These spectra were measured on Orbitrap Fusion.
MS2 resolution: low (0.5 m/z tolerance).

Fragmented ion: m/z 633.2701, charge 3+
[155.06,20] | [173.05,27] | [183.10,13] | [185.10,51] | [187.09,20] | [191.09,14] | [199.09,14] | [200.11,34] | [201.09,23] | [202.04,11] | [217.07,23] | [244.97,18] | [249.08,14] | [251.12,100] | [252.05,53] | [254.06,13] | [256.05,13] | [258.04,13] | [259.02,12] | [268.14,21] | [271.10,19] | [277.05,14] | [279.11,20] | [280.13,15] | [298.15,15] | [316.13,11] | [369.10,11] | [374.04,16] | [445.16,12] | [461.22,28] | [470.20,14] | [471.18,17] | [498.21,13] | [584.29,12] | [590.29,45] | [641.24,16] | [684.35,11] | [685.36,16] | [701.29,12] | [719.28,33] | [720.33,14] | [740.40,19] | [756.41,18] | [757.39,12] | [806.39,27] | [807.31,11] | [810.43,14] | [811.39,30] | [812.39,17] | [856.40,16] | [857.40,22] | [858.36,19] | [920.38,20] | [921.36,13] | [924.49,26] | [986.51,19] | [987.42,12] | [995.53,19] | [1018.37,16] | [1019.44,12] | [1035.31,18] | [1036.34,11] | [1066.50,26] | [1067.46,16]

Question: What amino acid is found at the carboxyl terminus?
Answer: Arginine (R)

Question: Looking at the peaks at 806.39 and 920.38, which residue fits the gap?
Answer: The gap equals 113.99 and corresponds to asparagine (N), which has a residue mass of 114.04.

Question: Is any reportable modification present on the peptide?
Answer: Yes. The peptide carries the following: a heavy SILAC label on R16.

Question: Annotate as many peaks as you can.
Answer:
- y1 +R[Label:13C(6)15N(4)], 185.10
- y2 +I, 298.15
- y3 +Y, 461.22
- y4 +E, 590.29
- y5 +E, 719.28
- y6 +S, 806.39
- y7 +N, 920.38
- y12++, 756.41
- b3 +AAD, 258.04
- b15++, 857.40
- y5-H2O, 701.29
- b4-H2O, 369.10
- y5 13C, 720.33
- y6 13C, 807.31
- y7 13C, 921.36

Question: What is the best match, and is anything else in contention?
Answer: {"AADEEAFEDNSEEYIR[Label:13C(6)15N(4)]": "99%"}

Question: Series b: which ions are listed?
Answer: b3 and b15.

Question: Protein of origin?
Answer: Exportin-2 (CSE1L, P55060), residues 356 to 371.

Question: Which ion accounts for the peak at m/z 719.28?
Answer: m/z 719.28 is identified as y5, representing the last 5 residues (EEYIR), charge 1+.